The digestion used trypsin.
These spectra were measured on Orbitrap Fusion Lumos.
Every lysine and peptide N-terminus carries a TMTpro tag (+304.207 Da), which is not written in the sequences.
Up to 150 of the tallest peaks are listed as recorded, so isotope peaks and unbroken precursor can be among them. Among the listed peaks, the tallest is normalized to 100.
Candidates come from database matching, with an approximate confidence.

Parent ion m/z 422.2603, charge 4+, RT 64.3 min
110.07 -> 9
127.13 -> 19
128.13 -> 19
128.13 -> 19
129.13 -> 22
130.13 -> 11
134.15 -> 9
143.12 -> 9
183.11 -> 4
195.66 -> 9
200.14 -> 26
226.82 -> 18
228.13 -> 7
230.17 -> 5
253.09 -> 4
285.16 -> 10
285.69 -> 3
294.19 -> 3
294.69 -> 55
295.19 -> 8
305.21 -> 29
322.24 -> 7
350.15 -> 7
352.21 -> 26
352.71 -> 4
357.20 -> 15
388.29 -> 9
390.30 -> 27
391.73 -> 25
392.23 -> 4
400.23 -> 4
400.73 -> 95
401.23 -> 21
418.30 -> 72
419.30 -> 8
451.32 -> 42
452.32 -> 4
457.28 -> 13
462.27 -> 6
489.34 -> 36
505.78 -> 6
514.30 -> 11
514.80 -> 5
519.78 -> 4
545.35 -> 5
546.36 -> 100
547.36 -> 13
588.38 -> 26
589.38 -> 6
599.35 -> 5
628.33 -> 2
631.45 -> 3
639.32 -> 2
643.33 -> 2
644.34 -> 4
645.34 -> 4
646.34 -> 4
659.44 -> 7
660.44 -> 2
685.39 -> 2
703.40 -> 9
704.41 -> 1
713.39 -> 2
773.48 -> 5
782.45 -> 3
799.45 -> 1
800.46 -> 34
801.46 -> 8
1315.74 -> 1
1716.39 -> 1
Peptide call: IAGINIPDHK
Match probability: 0.99
Modifications: only the fixed ones; Molecular formula: C64[13C]14H130N16[15N]4O20; Calculated mass: 1685.0121 Da; Matched intensity: 88%; Cleavages seen: 9 of 9; Precursor neutral mass: 1685.012 Da; Order not fixed by the main ion series: none
Ions assigned: 110.07 [imm. H], 127.13 [reporter], 128.13 [reporter], 128.13 [reporter], 129.13 [reporter], 130.13 [reporter], 134.15 [reporter], 200.14 [internal IN-CO], 228.13 [internal IN], 253.09 [internal DH], 285.16 [internal GIN], 294.69 [y2 2+], 295.19 [y2 2+ 13C], 305.21 [intact tag], 350.15 [internal PDH], 352.21 [y3 2+], 352.71 [y3 2+ 13C], 390.30 [a1], 391.73 [y4-H2O 2+], 392.23 [y4-H2O 2+ 13C], 400.73 [y4 2+], 401.23 [y4 2+ 13C], 418.30 [b1], 419.30 [b1 13C], 451.32 [y1], 452.32 [y1 13C], 457.28 [y5 2+], 489.34 [b2], 505.78 [y6-NH3 2+], 514.30 [y6 2+], 514.80 [y6 2+ 13C], 546.36 [b3], 547.36 [b3 13C], 588.38 [y2], 589.38 [y2 13C], 599.35 [y8 2+], 631.45 [a4], 659.44 [b4], 660.44 [b4 13C], 685.39 [y3-H2O], 703.40 [y3], 704.41 [y3 13C], 773.48 [b5], 782.45 [y4-H2O], 800.46 [y4], 801.46 [y4 13C]